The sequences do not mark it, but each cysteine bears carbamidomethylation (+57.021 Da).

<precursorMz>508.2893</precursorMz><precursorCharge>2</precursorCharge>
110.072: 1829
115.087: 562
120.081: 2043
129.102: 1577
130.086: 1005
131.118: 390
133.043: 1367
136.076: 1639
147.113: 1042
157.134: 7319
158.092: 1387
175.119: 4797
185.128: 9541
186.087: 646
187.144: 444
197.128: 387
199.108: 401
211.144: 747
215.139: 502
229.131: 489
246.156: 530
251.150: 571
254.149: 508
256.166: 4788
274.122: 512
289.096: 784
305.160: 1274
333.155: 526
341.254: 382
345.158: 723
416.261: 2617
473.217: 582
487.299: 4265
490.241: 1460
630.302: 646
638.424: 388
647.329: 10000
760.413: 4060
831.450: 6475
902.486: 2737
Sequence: LAALCAGLAR, tentative; IAALCAGLAR, tentative
Mass alone cannot separate the I and L versions.
Precursor neutral mass: 1014.564 Da
Labelled peaks (top candidate):
m/z 133.04: imm(C(cam))
m/z 157.13: a2
m/z 158.09: y1-NH3
m/z 175.12: y1
m/z 185.13: b2
m/z 229.13: y2-NH3
m/z 246.16: y2
m/z 256.17: b3
m/z 274.12: internal LC
m/z 289.10: internal CAG
m/z 345.16: internal ALC
m/z 416.26: y4
m/z 487.30: y5
m/z 630.30: y6-NH3
m/z 647.33: y6
m/z 760.41: y7
m/z 831.45: y8
m/z 902.49: y9

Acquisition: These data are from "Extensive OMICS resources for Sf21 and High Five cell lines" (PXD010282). Organisms in this study: Spodoptera frugiperda and Trichoplusia ni. Experimental condition: strain: Sf21; material: cells; extract: tryptic peptides, high pH reversed-phase prefractionated; method: MaxQuant Andromeda peak list, HCD FTMS. Digest: trypsin. These are deconvoluted peaks, so an ion of higher charge, the precursor included, can appear at its 1+ m/z.